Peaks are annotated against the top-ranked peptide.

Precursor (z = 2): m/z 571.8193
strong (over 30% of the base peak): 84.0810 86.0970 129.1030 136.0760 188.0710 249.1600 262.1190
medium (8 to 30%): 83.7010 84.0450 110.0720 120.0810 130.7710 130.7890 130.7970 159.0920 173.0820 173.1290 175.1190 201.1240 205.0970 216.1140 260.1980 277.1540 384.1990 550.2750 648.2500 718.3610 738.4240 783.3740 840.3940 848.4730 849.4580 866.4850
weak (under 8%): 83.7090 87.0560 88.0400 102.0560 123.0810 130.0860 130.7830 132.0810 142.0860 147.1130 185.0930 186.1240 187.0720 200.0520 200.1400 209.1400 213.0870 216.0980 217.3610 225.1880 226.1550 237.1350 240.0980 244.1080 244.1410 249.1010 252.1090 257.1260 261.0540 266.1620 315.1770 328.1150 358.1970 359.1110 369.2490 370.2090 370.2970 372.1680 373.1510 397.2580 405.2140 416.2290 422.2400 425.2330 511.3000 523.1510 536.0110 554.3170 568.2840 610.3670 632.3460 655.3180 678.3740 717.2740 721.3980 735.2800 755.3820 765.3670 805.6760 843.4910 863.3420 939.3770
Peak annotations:
84.0450 → imm Q-NH3
84.0810 → imm K-NH3
86.0970 → imm L/I
87.0560 → imm N
110.0720 → imm H
136.0760 → imm Y
249.1600 → a2
260.1980 → y2
277.1540 → b2
370.2090 → internal-LQQ
397.2580 → y3
405.2140 → b3
425.2330 → y7-NH3 2+
511.3000 → y4
610.3670 → y5
632.3460 → b5
721.3980 → y6-NH3
738.4240 → y6
849.4580 → y7-NH3
866.4850 → y7
Putative IDs:
1. YLQQVNHKL 99%
Modified residues: none
Precursor error: -0.3 ppm
Bond coverage: 6 of 8
Protein: Sterol regulatory element-binding protein 2 (SREBF2, Q12772)
Location: 379-387
Protein's organism: Homo sapiens
Observed mass: 1141.624 Da

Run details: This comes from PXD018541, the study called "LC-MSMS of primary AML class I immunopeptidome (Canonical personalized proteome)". The specimen is from Homo sapiens. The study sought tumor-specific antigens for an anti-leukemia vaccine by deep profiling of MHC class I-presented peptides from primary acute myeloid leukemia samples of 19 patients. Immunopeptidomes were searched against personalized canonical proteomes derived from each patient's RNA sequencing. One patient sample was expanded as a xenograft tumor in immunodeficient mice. Experimental condition: material: leukemic blasts; clinical group: acute myeloid leukemia; extract: MHC class I peptides. The peptides went into the measurement without being digested by a protease. These spectra were measured on Q Exactive HF.